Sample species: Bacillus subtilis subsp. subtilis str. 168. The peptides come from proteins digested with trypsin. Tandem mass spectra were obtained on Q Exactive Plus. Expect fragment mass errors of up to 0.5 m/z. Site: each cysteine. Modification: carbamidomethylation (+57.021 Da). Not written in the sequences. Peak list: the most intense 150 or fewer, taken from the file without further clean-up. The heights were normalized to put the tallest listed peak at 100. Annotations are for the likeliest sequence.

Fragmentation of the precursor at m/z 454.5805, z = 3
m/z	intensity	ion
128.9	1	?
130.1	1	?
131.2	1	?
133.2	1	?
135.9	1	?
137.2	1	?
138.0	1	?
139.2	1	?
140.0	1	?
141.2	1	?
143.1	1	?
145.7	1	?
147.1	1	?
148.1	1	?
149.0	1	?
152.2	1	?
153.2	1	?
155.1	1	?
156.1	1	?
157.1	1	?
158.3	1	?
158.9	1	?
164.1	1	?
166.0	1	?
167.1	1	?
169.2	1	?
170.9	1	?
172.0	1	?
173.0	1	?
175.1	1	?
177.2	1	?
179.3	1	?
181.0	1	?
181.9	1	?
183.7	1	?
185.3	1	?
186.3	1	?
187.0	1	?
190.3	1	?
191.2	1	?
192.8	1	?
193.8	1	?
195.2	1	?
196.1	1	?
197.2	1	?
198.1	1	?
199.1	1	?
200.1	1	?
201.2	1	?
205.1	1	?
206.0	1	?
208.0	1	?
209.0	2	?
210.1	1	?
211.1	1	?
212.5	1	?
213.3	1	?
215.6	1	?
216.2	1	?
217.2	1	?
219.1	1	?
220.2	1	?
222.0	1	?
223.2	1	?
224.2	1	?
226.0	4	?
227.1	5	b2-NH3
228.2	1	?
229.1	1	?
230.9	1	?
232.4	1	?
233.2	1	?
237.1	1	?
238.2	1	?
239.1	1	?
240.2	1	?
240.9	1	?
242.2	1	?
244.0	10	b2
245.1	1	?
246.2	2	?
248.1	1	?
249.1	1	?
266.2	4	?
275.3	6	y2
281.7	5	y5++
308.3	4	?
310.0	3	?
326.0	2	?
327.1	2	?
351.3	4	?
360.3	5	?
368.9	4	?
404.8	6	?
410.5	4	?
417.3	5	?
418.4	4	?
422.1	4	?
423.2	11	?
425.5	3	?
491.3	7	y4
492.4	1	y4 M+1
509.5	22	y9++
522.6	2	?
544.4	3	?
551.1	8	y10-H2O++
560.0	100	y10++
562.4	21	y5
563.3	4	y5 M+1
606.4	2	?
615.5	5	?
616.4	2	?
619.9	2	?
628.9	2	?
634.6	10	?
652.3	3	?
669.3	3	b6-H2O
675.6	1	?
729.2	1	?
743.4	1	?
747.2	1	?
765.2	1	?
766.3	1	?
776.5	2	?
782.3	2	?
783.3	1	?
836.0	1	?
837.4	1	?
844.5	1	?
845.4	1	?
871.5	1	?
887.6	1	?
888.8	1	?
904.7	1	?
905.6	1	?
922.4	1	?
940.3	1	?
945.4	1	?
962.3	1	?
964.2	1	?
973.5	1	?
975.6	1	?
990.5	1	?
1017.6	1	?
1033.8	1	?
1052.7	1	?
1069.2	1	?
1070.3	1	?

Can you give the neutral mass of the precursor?
Take the m/z, subtract 1.00728, multiply what remains by 3, and you get 1360.720 Da.

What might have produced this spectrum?
DQTLQTIASEKK
Estimated confidence: firm, 99%